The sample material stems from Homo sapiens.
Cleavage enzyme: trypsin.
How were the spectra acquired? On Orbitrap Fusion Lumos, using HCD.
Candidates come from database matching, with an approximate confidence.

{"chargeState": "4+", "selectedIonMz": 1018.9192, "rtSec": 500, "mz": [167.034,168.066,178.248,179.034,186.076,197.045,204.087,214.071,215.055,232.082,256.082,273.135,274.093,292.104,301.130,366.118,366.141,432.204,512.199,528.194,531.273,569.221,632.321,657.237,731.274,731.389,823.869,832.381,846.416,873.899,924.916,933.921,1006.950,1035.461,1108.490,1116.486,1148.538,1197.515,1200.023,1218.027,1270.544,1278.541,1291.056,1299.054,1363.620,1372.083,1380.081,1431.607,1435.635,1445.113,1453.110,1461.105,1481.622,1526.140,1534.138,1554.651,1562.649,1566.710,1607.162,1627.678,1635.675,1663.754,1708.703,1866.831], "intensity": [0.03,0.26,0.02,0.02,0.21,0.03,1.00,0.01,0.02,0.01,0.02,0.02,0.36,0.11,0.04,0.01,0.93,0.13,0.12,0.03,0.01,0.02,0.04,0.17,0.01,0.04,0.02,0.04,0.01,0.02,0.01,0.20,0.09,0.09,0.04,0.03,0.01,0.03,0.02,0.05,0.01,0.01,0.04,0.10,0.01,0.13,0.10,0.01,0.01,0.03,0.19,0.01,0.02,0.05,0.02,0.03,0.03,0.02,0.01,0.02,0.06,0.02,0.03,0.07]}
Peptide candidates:
- HYTNSSQDVTVPC[Carbamidomethyl]R, glycosylated (about 2409 Da of glycan, composition uncertain), 90%
Labelled peaks:
  204.087 oxonium HexNAc
  366.141 oxonium HexHexNAc
  274.093 oxonium NeuAc-H2O
  168.066 oxonium HexNAc-2H2O
  186.076 oxonium HexNAc-H2O
  933.921 Y1++
  657.237 oxonium HexHexNAcNeuAc
  432.204 y3
  512.199 oxonium HexHexNAcFuc
  292.104 oxonium NeuAc
  1035.461 Y2++
  1006.950 Y1+Fuc++
  1866.831 Y1
  301.130 b2
  1108.490 Y2+Fuc++
  731.389 y6
  632.321 y5
  832.381 Y0++
  528.194 oxonium Hex2HexNAc
  1116.486 Y3++
  1197.515 Y4++
  1663.754 Y0
  273.135 a2
  531.273 y4
  846.416 y7
  1278.541 Y5++
  1148.538 y10
  1363.620 y12